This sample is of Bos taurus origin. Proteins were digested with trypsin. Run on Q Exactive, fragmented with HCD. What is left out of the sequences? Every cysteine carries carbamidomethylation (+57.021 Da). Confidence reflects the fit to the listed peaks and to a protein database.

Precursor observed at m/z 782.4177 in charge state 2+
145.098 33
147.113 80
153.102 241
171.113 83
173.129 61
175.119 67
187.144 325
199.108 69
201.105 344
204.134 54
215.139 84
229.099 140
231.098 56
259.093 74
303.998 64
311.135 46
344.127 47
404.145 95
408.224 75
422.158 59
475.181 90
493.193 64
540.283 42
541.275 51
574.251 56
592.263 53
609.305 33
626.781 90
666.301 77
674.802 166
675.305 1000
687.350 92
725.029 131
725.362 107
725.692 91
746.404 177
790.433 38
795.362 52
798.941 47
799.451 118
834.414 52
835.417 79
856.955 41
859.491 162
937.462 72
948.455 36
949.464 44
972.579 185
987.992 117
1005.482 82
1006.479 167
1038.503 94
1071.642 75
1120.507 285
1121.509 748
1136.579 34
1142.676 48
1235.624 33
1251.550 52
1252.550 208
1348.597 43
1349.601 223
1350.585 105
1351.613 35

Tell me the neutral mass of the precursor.
1562.821 Da = 2 × (m/z − 1.00728).

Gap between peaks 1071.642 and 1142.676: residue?
Subtraction gives 71.034, which matches the residue mass of alanine (A) (71.037).

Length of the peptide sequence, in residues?
Number of residues: 14.

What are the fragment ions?
| m/z | ion |
|---|---|
| 147.113 | y1 |
| 746.404 | y7 |
| 859.491 | y8 |
| 972.579 | y9 |
| 1071.642 | y10 |
| 1142.676 | y11 |
| 259.093 | b2 |
| 422.158 | b3 |
| 493.193 | b4 |
| 592.263 | b5 |
| 404.145 | b3-H2O |
| 475.181 | b4-H2O |
| 574.251 | b5-H2O |
| 231.098 | a2 |

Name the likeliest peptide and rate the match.
EEYAVLISEAQAIK, firm, 99%

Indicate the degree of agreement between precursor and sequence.
Theory gives m/z 782.4169; the error is then +1.1 ppm.

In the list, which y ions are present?
y1, y7, y8, y9, y10 and y11.